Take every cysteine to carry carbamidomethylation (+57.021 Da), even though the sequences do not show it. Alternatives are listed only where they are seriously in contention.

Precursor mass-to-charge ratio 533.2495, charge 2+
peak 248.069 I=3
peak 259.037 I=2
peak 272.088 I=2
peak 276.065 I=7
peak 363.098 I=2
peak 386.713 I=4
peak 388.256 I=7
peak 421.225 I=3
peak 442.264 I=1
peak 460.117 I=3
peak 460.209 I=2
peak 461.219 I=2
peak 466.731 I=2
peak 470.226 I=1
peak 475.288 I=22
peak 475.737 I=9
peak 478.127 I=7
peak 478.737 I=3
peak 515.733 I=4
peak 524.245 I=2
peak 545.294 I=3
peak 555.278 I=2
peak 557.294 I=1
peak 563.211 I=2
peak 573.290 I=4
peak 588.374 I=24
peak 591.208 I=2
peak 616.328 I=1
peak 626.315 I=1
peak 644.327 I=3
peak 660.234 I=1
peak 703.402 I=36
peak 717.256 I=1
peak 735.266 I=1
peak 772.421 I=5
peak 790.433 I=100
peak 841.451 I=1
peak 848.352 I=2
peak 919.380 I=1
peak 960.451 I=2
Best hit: DCSDLSGLAK (prob. 0.99)
Elemental formula: C42H72N12O18S | Monoisotopic mass: 1064.4808 Da | Share of listed intensity explained: 86% | Bonds covered: 9 of 9 | Precursor neutral mass: 1064.484 Da | Residues the ladder does not order: none
Matched peaks:
peak 248.069 I=3 (a2+)
peak 259.037 I=2 (n/a)
peak 272.088 I=2 (n/a)
peak 276.065 I=7 (b2+)
peak 363.098 I=2 (b3+)
peak 386.713 I=4 (y8-H2O++)
peak 388.256 I=7 (y4+)
peak 421.225 I=3 (n/a)
peak 442.264 I=1 (n/a)
peak 460.117 I=3 (b4-H2O+)
peak 460.209 I=2 (n/a)
peak 461.219 I=2 (n/a)
peak 466.731 I=2 (y9-H2O++)
peak 470.226 I=1 (n/a)
peak 475.288 I=22 (y5+)
peak 475.737 I=9 (y9++)
peak 478.127 I=7 (b4+)
peak 478.737 I=3 (n/a)
peak 515.733 I=4 (n/a)
peak 524.245 I=2 (parent-H2O++)
peak 545.294 I=3 (n/a)
peak 555.278 I=2 (n/a)
peak 557.294 I=1 (n/a)
peak 563.211 I=2 (a5+)
peak 573.290 I=4 (n/a)
peak 588.374 I=24 (y6+)
peak 591.208 I=2 (b5+)
peak 616.328 I=1 (n/a)
peak 626.315 I=1 (n/a)
peak 644.327 I=3 (n/a)
peak 660.234 I=1 (b6-H2O+)
peak 703.402 I=36 (y7+)
peak 717.256 I=1 (b7-H2O+)
peak 735.266 I=1 (b7+)
peak 772.421 I=5 (y8-H2O+)
peak 790.433 I=100 (y8+)
peak 841.451 I=1 (n/a)
peak 848.352 I=2 (b8+)
peak 919.380 I=1 (b9+)
peak 960.451 I=2 (n/a)

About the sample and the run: The study's record names Pichia kudriavzevii and Pichia kluyveri. The study examines the physiological strategies by which native Pichia yeasts antagonise the grey mould fungus Botrytis cinerea. Proteomes of Pichia kluyveri and Pichia kudriavzevii grown in mono-culture were profiled by label-free proteomics; only one run per species is deposited here. Recorded for this sample: material: cells from culture; treatment: mono-culture. Peptides were generated by digestion with trypsin. Source instrument: timsTOF Pro.